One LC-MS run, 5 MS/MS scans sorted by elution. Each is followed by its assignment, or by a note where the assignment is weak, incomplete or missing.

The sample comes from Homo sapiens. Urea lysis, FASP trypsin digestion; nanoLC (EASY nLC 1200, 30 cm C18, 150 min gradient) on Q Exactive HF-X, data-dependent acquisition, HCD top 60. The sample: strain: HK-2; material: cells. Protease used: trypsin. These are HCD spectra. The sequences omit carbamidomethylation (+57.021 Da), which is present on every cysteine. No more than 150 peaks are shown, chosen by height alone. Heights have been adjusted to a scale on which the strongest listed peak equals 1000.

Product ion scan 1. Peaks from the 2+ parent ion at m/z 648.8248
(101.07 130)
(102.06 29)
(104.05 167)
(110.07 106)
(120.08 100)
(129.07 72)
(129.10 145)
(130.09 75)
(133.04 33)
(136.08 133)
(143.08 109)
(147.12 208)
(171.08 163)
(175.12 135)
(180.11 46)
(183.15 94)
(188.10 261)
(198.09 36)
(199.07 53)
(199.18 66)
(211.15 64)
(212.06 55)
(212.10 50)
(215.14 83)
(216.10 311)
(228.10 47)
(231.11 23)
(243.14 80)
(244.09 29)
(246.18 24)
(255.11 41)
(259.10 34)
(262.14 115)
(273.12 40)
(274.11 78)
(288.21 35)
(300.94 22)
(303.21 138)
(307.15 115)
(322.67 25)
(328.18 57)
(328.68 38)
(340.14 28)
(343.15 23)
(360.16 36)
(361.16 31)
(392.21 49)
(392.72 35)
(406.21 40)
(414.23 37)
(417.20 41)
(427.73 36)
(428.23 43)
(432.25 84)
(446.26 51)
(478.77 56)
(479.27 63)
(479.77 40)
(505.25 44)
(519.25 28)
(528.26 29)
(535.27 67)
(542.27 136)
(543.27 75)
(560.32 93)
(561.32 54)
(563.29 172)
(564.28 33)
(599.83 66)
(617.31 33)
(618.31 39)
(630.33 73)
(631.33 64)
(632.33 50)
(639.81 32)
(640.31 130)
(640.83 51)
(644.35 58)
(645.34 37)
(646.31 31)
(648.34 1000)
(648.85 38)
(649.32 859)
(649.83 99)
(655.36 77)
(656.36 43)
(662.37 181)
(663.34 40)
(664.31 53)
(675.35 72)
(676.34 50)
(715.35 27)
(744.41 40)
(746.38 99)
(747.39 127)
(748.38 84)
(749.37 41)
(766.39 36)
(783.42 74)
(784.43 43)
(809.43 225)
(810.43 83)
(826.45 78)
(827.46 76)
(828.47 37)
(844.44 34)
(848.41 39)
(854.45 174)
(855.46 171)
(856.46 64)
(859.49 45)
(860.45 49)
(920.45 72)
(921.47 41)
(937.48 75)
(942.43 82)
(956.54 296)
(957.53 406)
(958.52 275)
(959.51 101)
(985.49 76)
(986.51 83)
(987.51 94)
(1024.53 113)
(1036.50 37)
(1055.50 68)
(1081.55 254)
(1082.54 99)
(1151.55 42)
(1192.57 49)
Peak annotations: 147.12 is y1 +K; 246.18 is y2 +V; 303.21 is y3 +G; 432.25 is y4 +E; 563.29 is y5 +M; 662.37 is y6 +V; 809.43 is y7 +F; 937.48 is y8 +Q; 1024.53 is y9 +S; 1081.55 is y10 +G; 216.10 is b2 +NT; 273.12 is b3 +G; 360.16 is b4 +S; 129.10 is y1-H2O; 130.09 is y1-NH3; 644.35 is y6-H2O; 645.34 is y6-NH3; 920.45 is y8-NH3; 198.09 is b2-H2O; 199.07 is b2-NH3; 255.11 is b3-H2O; 188.10 is a2; 639.81 is prec-H2O++; 640.31 is prec-NH3++; 101.07 is Q immonium; 102.06 is E immonium; 104.05 is M immonium; 120.08 is F immonium; 810.43 is y7 M+1
Likeliest peptide: NTGSQFVMEGVK
Assignment confidence: confident
Mass error: +13.1 ppm; Intensity explained: 27%; Source protein: Sec1 family domain-containing protein 1 (SCFD1, Q8WVM8); Protein's organism: Homo sapiens

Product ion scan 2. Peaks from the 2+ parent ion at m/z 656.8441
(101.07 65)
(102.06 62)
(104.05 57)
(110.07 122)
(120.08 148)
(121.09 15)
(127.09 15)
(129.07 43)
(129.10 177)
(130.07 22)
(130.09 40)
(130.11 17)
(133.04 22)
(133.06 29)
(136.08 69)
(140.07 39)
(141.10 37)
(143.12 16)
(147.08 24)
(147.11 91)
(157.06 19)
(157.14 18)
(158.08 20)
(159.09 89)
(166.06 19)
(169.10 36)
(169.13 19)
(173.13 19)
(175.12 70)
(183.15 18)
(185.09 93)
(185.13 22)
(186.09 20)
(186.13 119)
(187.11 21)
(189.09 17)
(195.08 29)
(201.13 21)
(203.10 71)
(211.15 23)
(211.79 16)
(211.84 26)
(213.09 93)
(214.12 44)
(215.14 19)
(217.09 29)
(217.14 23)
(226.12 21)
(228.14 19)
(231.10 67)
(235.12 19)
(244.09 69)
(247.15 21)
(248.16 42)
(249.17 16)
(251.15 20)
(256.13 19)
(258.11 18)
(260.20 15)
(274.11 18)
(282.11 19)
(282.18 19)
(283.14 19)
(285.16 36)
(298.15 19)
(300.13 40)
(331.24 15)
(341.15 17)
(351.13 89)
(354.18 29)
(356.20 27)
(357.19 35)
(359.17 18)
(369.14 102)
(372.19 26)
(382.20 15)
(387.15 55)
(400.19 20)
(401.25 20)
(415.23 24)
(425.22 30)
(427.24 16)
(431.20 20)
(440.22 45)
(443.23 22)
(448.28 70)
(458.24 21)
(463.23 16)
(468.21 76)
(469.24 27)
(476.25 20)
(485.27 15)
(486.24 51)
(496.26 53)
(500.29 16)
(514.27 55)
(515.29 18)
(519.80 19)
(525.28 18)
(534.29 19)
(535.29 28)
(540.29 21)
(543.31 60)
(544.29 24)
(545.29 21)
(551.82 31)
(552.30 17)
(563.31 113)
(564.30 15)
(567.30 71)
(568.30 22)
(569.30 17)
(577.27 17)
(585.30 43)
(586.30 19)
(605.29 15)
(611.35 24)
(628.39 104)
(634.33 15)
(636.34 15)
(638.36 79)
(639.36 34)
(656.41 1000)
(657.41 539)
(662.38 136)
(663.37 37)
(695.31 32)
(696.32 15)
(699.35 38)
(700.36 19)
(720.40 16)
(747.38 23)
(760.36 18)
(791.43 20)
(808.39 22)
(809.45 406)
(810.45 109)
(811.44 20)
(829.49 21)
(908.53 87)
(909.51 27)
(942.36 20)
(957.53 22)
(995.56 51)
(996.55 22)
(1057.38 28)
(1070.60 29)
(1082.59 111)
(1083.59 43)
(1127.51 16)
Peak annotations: 147.11 is y1 +K; 248.16 is y2 +T; 448.28 is y4 +SL; 563.31 is y5 +D; 662.38 is y6 +V; 809.45 is y7 +F; 908.53 is y8 +V; 995.56 is y9 +S; 1082.59 is y10 +S; 231.10 is b2 +ET; 129.10 is y1-H2O; 130.09 is y1-NH3; 791.43 is y7-H2O; 213.09 is b2-H2O; 102.06 is a1; 203.10 is a2; 415.23 is VDSL internal; 120.08 is F immonium; 121.09 is F immonium M+1; 130.11 is y1-H2O M+1; 249.17 is y2 M+1; 810.45 is y7 M+1; 1083.59 is y10 M+1
Likeliest peptide: ETSSVFVDSLTK
Assignment confidence: confident
Mass error: +13.6 ppm; Intensity explained: 27%; Source protein: Filamin-A (FLNA, P21333); Protein's organism: Homo sapiens

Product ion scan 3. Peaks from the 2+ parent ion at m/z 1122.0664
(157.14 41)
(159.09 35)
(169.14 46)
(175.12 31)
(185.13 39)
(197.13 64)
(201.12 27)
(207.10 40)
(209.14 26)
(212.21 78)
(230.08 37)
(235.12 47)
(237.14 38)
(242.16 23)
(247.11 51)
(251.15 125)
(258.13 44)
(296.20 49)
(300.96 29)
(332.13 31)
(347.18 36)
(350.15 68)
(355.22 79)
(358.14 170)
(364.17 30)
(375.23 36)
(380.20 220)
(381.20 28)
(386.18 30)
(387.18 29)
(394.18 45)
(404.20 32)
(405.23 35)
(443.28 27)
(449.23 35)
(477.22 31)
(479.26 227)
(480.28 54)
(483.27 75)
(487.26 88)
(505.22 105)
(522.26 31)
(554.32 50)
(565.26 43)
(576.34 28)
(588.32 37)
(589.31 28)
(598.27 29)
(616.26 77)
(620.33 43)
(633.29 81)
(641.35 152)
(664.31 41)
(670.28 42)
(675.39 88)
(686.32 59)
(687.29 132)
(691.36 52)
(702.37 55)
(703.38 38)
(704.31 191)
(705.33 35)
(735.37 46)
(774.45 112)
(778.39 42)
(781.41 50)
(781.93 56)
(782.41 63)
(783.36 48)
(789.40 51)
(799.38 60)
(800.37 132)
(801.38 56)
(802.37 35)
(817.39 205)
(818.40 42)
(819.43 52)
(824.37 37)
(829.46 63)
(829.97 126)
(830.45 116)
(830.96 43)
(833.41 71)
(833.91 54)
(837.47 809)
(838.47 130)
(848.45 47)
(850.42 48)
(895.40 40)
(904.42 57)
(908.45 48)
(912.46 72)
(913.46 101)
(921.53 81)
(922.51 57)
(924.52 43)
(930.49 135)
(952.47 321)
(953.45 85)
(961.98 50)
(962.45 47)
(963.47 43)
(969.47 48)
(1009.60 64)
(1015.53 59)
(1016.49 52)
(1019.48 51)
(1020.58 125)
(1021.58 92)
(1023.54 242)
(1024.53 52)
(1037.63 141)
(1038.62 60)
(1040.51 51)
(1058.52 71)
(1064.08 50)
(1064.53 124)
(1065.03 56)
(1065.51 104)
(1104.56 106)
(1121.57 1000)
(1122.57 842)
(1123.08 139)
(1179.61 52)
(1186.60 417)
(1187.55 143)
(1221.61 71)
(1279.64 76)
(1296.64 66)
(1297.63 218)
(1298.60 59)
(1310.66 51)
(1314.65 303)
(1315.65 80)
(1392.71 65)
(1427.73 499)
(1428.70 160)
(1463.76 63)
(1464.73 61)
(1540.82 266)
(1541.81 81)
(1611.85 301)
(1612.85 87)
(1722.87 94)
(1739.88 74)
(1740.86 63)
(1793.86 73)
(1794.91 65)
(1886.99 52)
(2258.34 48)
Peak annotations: 364.17 is y3 +CGK; 664.31 is y6 +VSN; 895.40 is y8 +AC; 1065.51 is y10 +LG; 1279.64 is y12 +TL; 1392.71 is y13 +L; 1463.76 is y14 +A; 1722.87 is y16 +MQ; 1793.86 is y17 +A; 1015.53 is y19++ +HV; 350.15 is b3 +DPH; 963.47 is b9; 1064.53 is b10 +T; 589.31 is b11++ +L; 332.13 is b3-H2O; 633.29 is b6-H2O
Likeliest peptide: DPHVAMQALTLLGACVSNCGK as its M+1 isotope
Assignment confidence: tentative

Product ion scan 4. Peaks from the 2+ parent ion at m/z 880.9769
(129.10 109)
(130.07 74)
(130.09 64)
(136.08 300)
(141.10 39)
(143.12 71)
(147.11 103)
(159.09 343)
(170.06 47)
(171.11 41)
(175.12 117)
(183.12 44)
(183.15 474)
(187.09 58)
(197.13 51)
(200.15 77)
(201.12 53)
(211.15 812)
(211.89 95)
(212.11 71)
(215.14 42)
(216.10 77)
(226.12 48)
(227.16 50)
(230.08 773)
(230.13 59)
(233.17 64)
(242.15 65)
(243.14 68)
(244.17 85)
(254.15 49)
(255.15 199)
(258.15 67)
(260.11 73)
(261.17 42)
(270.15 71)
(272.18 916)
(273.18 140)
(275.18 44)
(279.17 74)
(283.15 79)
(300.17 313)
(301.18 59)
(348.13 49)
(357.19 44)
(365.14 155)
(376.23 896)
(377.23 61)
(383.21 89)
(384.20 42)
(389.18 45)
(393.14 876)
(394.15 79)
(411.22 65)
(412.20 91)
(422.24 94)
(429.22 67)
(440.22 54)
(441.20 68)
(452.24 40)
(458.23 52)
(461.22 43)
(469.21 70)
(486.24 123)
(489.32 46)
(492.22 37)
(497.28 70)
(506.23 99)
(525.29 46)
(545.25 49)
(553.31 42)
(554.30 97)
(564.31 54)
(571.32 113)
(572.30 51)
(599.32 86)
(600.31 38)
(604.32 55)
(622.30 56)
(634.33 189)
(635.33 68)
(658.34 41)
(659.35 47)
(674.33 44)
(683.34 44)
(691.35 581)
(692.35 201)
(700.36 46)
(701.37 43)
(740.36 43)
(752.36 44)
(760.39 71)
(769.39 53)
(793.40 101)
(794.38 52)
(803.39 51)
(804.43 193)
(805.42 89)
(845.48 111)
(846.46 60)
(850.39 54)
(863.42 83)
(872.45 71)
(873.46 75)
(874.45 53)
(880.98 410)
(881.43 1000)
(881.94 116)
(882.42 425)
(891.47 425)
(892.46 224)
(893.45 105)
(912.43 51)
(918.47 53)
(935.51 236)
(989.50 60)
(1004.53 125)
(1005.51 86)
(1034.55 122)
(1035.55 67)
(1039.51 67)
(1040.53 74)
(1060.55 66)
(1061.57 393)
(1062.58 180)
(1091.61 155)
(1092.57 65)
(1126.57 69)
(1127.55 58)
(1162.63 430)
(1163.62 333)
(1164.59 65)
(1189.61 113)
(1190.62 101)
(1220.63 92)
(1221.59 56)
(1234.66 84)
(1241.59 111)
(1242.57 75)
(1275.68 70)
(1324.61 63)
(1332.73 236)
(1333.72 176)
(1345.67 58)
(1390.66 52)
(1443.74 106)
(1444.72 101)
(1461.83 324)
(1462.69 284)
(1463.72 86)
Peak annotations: 147.11 is y1 +K; 275.18 is y2 +Q; 422.24 is y3 +F; 634.33 is y5 +PD; 691.35 is y6 +G; 804.43 is y7 +I; 891.47 is y8 +S; 1004.53 is y9 +L; 1061.57 is y10 +G; 1162.63 is y11 +T; 1275.68 is y12 +L; 1332.73 is y13 +G; 300.17 is b2 +WI; 429.22 is b3 +E; 486.24 is b4 +G; 599.32 is b5 +L; 129.10 is y1-H2O; 130.09 is y1-NH3; 258.15 is y2-NH3; 674.33 is y6-NH3; 873.46 is y8-H2O; 874.45 is y8-NH3; 1443.74 is y14-H2O; 1444.72 is y14-NH3; 272.18 is a2; 872.45 is prec-NH3++; 159.09 is W immonium; 273.18 is a2 M+1; 301.18 is b2 M+1; 635.33 is y5 M+1; 692.35 is y6 M+1
Likeliest peptide: WIEGLTGLSIGPDFQK
Assignment confidence: confident
Mass error: +14.1 ppm; Intensity explained: 28%; Source protein: Calponin-2 (CNN2, Q99439); Protein's organism: Homo sapiens

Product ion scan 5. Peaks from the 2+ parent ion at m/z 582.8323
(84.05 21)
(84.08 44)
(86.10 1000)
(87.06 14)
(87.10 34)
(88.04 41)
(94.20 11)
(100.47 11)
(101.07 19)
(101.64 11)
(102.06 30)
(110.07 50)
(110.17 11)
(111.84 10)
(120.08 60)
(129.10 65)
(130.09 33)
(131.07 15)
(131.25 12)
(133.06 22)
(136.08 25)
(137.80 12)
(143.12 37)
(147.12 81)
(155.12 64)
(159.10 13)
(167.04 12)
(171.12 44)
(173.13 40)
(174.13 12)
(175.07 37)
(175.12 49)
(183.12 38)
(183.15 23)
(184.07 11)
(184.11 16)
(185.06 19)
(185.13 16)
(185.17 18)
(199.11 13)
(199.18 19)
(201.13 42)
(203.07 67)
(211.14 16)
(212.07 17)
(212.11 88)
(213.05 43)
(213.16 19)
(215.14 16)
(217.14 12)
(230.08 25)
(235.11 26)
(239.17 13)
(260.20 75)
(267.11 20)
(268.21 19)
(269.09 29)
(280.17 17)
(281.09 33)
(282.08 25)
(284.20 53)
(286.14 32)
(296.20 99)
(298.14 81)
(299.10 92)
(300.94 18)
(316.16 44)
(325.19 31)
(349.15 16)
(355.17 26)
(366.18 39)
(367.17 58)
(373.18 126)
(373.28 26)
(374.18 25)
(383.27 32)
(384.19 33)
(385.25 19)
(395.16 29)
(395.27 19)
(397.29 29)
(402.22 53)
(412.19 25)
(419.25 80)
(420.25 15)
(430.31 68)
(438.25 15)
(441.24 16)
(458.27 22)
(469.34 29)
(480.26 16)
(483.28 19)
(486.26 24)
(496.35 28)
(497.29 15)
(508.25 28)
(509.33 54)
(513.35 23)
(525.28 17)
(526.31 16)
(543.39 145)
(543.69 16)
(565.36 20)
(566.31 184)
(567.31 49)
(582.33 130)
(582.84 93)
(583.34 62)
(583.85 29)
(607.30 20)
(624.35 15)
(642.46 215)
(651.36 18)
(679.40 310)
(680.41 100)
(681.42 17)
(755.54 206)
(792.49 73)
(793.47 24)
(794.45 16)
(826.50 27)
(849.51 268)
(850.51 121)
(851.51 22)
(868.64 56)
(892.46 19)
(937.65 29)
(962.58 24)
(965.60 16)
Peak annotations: 175.12 is y1 +R; 419.25 is y3 +PF; 566.31 is y4 +F; 679.40 is y5 +L; 792.49 is y6 +I; 849.51 is y7 +G; 962.58 is y8 +L; 203.07 is b2 +DS; 316.16 is b3 +L; 373.18 is b4 +G; 486.26 is b5 +I; 402.22 is y3-NH3; 185.06 is b2-H2O; 298.14 is b3-H2O; 355.17 is b4-H2O; 88.04 is a1; 175.07 is a2; 143.12 is LG-CO internal; 171.12 is LG internal; 173.13 is SL-CO internal; 183.12 is SL-H2O internal; 201.13 is SL internal; 284.20 is LGI internal; 397.29 is LGIL internal; 86.10 is L/I immonium; 120.08 is F immonium; 87.10 is L/I immonium M+1; 174.13 is SL-CO internal M+1; 374.18 is b4 M+1; 420.25 is y3 M+1; 567.31 is y4 M+1; 850.51 is y7 M+1; 851.51 is y7 M+2
Likeliest peptide: DSLGILFPFR
Assignment confidence: confident
Mass error: +13.9 ppm; Intensity explained: 48%; Source protein: Sal-like protein 1 (SALL1, Q9NSC2); Protein's organism: Homo sapiens